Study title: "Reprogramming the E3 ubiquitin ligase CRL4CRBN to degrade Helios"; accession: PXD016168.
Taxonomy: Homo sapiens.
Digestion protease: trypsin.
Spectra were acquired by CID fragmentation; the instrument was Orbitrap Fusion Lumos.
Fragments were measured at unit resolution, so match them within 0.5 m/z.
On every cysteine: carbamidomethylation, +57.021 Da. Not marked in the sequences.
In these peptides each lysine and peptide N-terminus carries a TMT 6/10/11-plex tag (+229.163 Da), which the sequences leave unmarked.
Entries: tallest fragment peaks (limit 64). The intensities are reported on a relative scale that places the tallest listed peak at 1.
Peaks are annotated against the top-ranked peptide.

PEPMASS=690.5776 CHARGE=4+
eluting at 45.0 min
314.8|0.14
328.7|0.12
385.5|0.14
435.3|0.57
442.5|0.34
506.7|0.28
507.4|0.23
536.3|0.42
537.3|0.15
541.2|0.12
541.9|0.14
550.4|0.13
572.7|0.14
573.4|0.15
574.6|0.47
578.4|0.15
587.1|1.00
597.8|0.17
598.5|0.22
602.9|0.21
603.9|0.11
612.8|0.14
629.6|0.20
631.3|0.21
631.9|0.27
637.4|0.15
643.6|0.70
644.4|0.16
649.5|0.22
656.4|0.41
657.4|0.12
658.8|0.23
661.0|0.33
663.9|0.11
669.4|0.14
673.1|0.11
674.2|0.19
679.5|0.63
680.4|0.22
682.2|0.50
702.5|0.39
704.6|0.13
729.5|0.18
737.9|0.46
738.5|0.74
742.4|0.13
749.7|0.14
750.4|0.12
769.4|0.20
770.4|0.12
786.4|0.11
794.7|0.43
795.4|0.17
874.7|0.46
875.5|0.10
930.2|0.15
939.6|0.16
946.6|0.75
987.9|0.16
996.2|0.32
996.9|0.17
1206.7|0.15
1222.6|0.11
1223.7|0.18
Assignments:
b7 2+	587.1
b8 2+	643.6
y8 2+	574.6
y11 2+	737.9
y13 2+	874.7
y12 2+	794.7
y2	536.3
b3	656.4
b5 2+	442.5
y15 2+	996.2
b6 2+	506.7
y3	649.5
y9 2+ or y3-H2O	631.3
b4	769.4
y2 isotope	537.3
b4 2+	385.5
b16 3+	704.6
b3 isotope	657.4
b4 isotope	770.4
b3 2+	328.7
y4	786.4
Peptide candidates:
- ECHINECLVNNGGCSHICK, 0.99
Monoisotopic mass: 2758.2813 Da | Precursor error: -0.0 ppm | Bond coverage: 10 of 18 | Source protein: Very low-density lipoprotein receptor (VLDLR, P98155) | Species: Homo sapiens